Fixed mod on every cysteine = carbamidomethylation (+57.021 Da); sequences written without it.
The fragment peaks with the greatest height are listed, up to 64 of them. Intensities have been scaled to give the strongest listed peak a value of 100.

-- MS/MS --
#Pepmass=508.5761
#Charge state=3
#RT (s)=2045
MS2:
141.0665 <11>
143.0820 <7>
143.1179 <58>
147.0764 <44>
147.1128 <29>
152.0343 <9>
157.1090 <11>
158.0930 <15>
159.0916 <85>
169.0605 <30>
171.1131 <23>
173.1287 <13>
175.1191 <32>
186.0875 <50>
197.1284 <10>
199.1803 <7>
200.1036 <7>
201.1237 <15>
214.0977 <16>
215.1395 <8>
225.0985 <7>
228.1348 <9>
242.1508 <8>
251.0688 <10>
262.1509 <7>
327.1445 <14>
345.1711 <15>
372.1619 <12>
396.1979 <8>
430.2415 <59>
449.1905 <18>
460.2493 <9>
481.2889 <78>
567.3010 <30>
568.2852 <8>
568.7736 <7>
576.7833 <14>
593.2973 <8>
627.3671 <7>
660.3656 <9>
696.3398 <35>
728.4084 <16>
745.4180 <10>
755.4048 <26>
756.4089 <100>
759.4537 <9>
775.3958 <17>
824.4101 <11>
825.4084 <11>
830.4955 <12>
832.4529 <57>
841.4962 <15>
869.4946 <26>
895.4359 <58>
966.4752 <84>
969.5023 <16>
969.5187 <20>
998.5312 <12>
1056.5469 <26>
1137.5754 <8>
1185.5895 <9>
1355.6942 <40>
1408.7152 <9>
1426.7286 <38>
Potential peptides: {"GQWWAAQEHPSAR": "99%"}
Chemical formula: C68H94N22O19
Calculated monoisotopic mass: 1522.7066 Da
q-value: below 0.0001
Protein's organism: Homo sapiens
Order not shown by the fragments: G1-Q2, P10-A12
Assignments:
175.12 y1 +R
430.24 y4 +PSA
567.30 y5 +H
696.34 y6 +E
824.41 y7 +Q
895.44 y8 +A
966.48 y9 +A
576.78 y10^2 +W
186.09 b2 +GQ
372.16 b3 +W
157.11 y1-H2O
169.06 b2-NH3
158.09 a2
159.09 immonium W
825.41 y7 13C

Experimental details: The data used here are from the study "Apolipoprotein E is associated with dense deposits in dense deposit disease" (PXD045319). The sample was sourced from Homo sapiens. Sample conditions: material: laser-microdissected glomeruli (FFPE kidney biopsy); clinical group: C3 glomerulonephritis. Digestion enzyme: trypsin.